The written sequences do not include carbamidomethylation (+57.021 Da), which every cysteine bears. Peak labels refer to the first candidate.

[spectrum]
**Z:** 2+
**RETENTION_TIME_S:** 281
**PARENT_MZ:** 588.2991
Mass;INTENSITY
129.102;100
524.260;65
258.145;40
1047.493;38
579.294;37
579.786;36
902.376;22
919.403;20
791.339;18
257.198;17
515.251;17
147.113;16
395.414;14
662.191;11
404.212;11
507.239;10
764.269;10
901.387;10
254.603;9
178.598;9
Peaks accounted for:
| m/z | ion |
|---|---|
| 147.113 | y1 +K |
| 404.212 | y3 +QE |
| 791.339 | y6 +EEE |
| 919.403 | y7 +Q |
| 1047.493 | y8 +K |
| 524.260 | y8++ |
| 257.198 | b2 +KK |
| 515.251 | b8++ |
| 129.102 | y1-H2O |
| 258.145 | y2-H2O |
| 901.387 | y7-H2O |
| 902.376 | y7-NH3 |
| 579.294 | precursor-H2O++ |
| 579.786 | precursor-NH3++ |
Ranked matches:
* KKQEEEQEK (high)
Precursor mass error: +0.6 ppm
Share of listed intensity explained: 88%
From protein: RNA polymerase-associated protein RTF1 homolog (RTF1, Q92541)
Protein positions: 241-249
Organism: Homo sapiens
Order not shown by the fragments: Q7-E8

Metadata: The sample was sourced from Homo sapiens. Proteolysis: trypsin. Fragment ions were generated by HCD.